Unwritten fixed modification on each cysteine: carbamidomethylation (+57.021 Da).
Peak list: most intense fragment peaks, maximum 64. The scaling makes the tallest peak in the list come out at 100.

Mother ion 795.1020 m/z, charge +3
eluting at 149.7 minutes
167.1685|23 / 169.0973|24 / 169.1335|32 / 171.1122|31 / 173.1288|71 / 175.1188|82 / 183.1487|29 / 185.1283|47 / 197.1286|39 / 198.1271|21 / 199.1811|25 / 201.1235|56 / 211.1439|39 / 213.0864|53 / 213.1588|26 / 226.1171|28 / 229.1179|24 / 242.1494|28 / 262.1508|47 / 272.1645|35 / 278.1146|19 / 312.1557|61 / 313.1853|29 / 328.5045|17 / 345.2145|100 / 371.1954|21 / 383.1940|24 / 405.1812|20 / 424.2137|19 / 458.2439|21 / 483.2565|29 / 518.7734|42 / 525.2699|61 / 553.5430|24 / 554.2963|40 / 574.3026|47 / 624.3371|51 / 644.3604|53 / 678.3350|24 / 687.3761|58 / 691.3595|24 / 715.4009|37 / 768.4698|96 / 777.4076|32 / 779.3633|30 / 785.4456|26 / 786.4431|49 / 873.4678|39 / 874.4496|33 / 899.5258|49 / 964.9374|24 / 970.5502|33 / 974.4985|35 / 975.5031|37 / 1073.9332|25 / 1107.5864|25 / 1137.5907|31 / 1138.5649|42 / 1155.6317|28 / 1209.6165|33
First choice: ALPDVAAAVINTNYALAAGLQ(+0.98)PTK 0.85
Molecular formula: C107H175N27O34
Monoisotopic mass: 2382.2795 Da
Precursor error: +2.0 ppm
Share of listed intensity explained: 31%
Bond coverage: 9 of 23
Protein: Lipoprotein (metQ, Q1LDX5)
Position in protein: 191-214
Species: Cupriavidus metallidurans
Order not fixed by the main ion series: A1-L2, P3-A7, A8-T12, N13-Y14, G19-Q21, P22-K24
Explained peaks:
b2: 185.1283
y4-NH3++: 229.1179
int. VAA: 242.1494
int. PDV: 312.1557
int. VAAA: 313.1853
y3: 345.2145
int. AGLQ(+0.98): 371.1954
int. PDVA: 383.1940
int. PDVAAA: 525.2699
y12++: 624.3371
y6: 644.3604
y7: 715.4009
y8: 786.4431
y17++: 873.4678
y9: 899.5258
y10: 970.5502

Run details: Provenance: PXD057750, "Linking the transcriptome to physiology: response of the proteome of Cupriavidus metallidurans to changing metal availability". Taxonomy: Cupriavidus metallidurans CH34. Sample details: medium: Tris-buffered mineral salt medium with sodium gluconate. Digested with trypsin. Instrument used: Orbitrap Exploris 480. Fragmentation used: HCD.